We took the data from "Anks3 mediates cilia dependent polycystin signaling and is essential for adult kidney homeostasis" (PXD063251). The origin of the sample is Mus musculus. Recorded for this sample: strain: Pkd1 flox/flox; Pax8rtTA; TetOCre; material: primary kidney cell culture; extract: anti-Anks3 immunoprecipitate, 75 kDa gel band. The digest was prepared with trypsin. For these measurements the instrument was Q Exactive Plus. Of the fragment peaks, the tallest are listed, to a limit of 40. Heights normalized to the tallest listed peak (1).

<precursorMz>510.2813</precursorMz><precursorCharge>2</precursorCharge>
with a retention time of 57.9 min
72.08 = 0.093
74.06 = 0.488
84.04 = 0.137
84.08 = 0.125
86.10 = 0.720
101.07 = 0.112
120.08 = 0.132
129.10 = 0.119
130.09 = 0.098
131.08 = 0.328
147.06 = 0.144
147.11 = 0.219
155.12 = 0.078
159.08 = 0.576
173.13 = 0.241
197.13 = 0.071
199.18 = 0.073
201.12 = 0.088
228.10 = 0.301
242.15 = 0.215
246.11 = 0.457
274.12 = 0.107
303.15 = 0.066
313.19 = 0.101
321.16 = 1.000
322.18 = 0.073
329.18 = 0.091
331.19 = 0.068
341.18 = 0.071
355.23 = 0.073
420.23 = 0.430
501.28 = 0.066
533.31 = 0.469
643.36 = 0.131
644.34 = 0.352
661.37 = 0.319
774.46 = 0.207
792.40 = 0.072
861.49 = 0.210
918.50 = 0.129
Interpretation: TGSLQLVC(pam)K (fairly high)
Mods: propionamide on C8
Theoretical neutral mass: 1018.5481 Da
Share of listed intensity explained: 89%
Cleavages seen: 8 of 8
Matched peaks: y1 147.11; y2 321.16; y3 420.23; y4 533.31; y5 661.37; y6 774.46; y7 861.49; y8 918.50; b2 159.08; b3 246.11; y1-H2O 129.10; y1-NH3 130.09; y2-H2O 303.15; y5-NH3 644.34; b3-H2O 228.10; b4-H2O 341.18; a1 74.06; a2 131.08; p-H2O^2 501.28; int(SL-CO) 173.13; int(SL) 201.12; int(LQ) 242.15; int(VC(pam)) 274.12; int(SLQ) 329.18; int(LQL) 355.23; imm V 72.08; imm Q-NH3 84.04; imm K-NH3 84.08; imm L/I 86.10; imm Q 101.07